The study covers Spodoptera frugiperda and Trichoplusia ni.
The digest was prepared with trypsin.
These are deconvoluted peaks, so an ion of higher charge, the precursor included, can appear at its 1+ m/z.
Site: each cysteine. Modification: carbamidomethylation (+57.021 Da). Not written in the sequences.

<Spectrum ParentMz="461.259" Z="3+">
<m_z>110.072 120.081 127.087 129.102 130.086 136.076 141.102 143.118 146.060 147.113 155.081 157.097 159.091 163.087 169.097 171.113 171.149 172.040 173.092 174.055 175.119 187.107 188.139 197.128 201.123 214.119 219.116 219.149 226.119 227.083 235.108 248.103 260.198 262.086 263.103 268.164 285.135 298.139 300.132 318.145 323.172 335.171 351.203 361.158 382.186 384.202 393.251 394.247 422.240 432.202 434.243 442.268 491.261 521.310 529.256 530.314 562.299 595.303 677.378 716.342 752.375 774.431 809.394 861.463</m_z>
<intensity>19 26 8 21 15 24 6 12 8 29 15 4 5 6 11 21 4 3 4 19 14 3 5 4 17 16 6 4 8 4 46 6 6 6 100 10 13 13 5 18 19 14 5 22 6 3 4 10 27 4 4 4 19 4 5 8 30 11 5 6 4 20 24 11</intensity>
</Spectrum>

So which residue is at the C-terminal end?
Lysine, written K.

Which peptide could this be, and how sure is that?
PGPAVVSPFHFVK
Match probability: 0.99
Runners-up: n/a

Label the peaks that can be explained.
- y1, 147.11
- y3, 393.25
- y3 2+, 197.13
- y4, 530.31
- y5, 677.38
- y6, 774.43
- y7, 861.46
- b2, 155.08
- b4, 323.17
- b5, 422.24
- b6, 521.31
- y1-H2O, 129.10
- y1-NH3, 130.09
- a2, 127.09
- a5, 394.25
- internal-GPA, 226.12
- internal-PAV, 268.16
- internal-PFH, 382.19
- internal-HFV, 384.20
- internal-FHF, 432.20
- internal-PFHF, 529.26
- imm. H, 110.07
- imm. F, 120.08

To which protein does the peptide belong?
Vacuolar protein-sorting-associated protein 36 (LOC118263293, A0A9R0CVW6, Spodoptera frugiperda), residues 101 to 113 (shared; other genes: 2).

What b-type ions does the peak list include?
b2, b4, b5 and b6.